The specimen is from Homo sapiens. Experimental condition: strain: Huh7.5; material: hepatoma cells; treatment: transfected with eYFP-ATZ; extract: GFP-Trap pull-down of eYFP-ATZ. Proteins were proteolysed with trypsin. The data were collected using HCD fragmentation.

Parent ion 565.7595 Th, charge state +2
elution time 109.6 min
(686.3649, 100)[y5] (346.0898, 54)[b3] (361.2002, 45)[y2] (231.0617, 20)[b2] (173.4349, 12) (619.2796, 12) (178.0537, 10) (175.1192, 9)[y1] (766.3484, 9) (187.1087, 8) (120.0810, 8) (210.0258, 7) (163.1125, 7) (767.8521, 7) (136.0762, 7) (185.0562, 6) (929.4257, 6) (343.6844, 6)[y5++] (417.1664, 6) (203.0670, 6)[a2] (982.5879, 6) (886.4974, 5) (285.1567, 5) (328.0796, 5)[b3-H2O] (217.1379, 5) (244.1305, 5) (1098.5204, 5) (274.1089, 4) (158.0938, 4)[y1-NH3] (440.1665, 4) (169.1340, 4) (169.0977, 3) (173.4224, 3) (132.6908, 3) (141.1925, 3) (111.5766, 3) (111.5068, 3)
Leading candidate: DDDVPLDWR
ID confidence: 99%
Competing matches: none
Molecular formula: C49H71N13O18
Precursor mass error: +0.4 ppm
Share of listed intensity explained: 60%
Bonds covered: 5 of 8
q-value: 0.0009
From protein: Bifunctional 3'-phosphoadenosine 5'-phosphosulfate synthase 2 (PAPSS2, O95340)
Location: 450-458
Species: Homo sapiens